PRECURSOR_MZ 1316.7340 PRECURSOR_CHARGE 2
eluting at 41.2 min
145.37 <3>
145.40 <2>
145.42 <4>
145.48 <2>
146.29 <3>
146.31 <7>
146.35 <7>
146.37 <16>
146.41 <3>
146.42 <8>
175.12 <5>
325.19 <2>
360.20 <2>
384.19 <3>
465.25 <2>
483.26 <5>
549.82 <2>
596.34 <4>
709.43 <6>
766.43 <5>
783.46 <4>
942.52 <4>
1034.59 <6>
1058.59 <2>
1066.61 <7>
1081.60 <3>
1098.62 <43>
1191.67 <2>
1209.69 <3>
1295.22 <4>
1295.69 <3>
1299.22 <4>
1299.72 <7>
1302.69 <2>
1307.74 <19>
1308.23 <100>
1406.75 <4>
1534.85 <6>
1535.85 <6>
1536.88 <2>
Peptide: QSVSVPVQTGILPIDAMIPIGRGQR [0.90]
Precursor error: +0.2 ppm | Intensity explained: 70% | Protein: ATP synthase subunit alpha (atpA, B2UNX6) | Protein's organism: Akkermansia muciniphila | Precursor neutral mass: 2631.453 Da
Ions assigned:
175.12: y1
360.20: y3
783.46: y7
1098.62: y10
1536.88: y14
1066.61: y20++
1209.69: b12
1534.85: b15
766.43: y7-NH3
1081.60: y10-NH3
1406.75: y13-NH3
384.19: b4-H2O
483.26: b5-H2O
1191.67: b12-H2O
1307.74: precursor-H2O++
1308.23: precursor-NH3++
325.19: internal-PVQ
596.34: internal-PVQTGI
1535.85: b15 M+1

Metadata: The sample comes from Akkermansia muciniphila ATCC BAA-835. Sample conditions: strain: MucT (ATCC BAA-835); material: cells; medium: basal medium; treatment: vehicle control; time: 21 h. The digest was prepared with trypsin. Note that the data were acquired on Orbitrap Exploris 480 with HCD fragmentation.